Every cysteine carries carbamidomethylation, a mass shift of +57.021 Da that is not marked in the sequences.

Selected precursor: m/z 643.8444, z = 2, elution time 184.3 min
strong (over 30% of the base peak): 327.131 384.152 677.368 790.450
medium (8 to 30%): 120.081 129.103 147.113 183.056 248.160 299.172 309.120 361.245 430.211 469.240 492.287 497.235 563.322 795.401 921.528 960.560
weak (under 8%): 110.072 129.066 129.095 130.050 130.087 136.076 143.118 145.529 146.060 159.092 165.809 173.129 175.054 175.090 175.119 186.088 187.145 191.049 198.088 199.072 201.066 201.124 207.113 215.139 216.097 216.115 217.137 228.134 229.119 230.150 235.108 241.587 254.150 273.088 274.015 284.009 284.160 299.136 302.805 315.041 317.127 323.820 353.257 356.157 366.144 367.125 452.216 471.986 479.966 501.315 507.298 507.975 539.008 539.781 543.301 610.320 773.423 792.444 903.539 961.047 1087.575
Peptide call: [Gln->pyro-Glu]-QSQGILNAMITK
Conf.: near certain
Modifications: cyclisation to pyroglutamate on the N-terminus | Molecular formula: C55H95N15O18S | Precursor mass error: +3.3 ppm | Share of listed intensity explained: 77% | Protein: HAUS augmin-like complex subunit 3 (HAUS3, Q68CZ6) | Neutral mass: 1285.674 Da | Residues the ladder does not order: Q1-S2
Annotated peaks: y1-H2O at 129.103, y1-NH3 at 130.087, y1 at 147.113, internal-QG at 186.088, internal-IT-CO at 187.145, internal-SQ-H2O at 198.088, b2 at 199.072, internal-IT at 215.139, internal-SQ at 216.097, internal-LN at 228.134, y2-H2O at 230.150, y2 at 248.160, a3 at 299.136, internal-QGI at 299.172, b3-H2O at 309.120, internal-NAM at 317.127, b3 at 327.131, a4 at 356.157, y3 at 361.245, b4-H2O at 366.144, b4-NH3 at 367.125, b4 at 384.152, internal-LNAM at 430.211, a5 at 469.240, y4 at 492.287, b5 at 497.235, y5 at 563.322, b6 at 610.320, y6 at 677.368, y7-NH3 at 773.423, y7 at 790.450, b8 at 795.401, y8 at 903.539, y9 at 960.560

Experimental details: Sample species: Homo sapiens. The sample: strain: HEK293T; material: cells; method: Q Exactive, data-dependent MS/MS. Enzymatic digestion was performed using trypsin. The spectra were recorded with HCD fragmentation.